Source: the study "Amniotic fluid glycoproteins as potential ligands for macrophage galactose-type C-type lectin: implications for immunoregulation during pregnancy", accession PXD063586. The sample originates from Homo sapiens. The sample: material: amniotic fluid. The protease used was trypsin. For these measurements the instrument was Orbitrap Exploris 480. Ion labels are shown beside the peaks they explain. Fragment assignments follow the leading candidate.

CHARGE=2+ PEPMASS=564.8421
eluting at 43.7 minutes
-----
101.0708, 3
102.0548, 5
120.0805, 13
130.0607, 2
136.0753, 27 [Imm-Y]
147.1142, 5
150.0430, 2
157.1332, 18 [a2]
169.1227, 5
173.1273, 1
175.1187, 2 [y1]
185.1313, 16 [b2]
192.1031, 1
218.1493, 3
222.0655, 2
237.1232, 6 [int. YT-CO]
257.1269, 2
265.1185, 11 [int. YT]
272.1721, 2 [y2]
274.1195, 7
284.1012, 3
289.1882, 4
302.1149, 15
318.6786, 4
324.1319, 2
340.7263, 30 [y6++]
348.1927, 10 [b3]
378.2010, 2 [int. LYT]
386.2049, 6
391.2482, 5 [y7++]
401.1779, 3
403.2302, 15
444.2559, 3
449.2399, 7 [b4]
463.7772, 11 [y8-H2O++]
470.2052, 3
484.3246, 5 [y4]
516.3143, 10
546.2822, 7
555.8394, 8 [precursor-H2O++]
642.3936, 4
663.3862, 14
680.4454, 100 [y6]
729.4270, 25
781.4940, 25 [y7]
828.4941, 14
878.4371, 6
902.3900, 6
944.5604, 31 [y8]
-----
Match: ALYTPVVLPR
Probability correct: 99%
Also possible: none close
Modified residues: none
Calculated monoisotopic mass: 1127.6703 Da
Explained intensity: 62%
Bond coverage: 6 of 9
Source protein: Angiotensinogen (AGT, P01019)
Residues: 219-228
Cleavage: one end was not made by the enzyme